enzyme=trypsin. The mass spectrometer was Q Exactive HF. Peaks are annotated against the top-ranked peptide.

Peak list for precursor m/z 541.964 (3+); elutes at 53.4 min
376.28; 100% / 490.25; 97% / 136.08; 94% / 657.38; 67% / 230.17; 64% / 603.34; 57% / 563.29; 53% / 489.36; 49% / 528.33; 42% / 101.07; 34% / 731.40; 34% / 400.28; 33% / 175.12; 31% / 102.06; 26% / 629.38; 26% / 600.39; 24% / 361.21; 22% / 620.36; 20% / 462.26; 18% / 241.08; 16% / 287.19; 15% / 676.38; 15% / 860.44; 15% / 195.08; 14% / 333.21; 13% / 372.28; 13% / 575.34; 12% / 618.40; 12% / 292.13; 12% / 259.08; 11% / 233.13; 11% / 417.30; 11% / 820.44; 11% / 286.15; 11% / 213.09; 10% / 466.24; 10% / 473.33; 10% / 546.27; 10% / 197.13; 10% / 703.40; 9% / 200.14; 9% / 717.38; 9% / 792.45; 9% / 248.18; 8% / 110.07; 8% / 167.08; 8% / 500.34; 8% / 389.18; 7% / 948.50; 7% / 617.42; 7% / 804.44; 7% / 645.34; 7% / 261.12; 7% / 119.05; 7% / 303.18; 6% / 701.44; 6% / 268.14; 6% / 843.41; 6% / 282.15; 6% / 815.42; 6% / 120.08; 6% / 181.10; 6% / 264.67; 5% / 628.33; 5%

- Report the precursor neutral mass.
  1622.870 Da; that is (m/z − 1.00728) times 3.

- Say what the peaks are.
  175.12	y1 +R
303.18	y2 +Q
466.24	y3 +Y
563.29	y4 +P
282.15	y4(2+)
676.38	y5 +L
804.44	y6 +Q
287.19	b1 +[TMT6plex]-G
400.28	b2 +L
528.33	b3 +Q
657.38	b4 +E
820.44	b5 +Y
948.50	b6 +Q
286.15	y2-17
546.27	y4-17
372.28	a2
500.34	a3
629.38	a4
792.45	a5
389.18	internal PYQ
101.07	imm. Q
102.06	imm. E
136.08	imm. Y
230.17	whole tag

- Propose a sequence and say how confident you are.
  [TMT6plex]-GLQEYQLPYQR (very strong)
Probably mixed in: [TMT6plex]-MELQEM[Oxidation]QLK[TMT6plex]/3 at m/z 541.97, with y1 376.28, y2 489.36, b2 490.25, b3 603.34, y3 617.42, b4 731.40, b5 860.44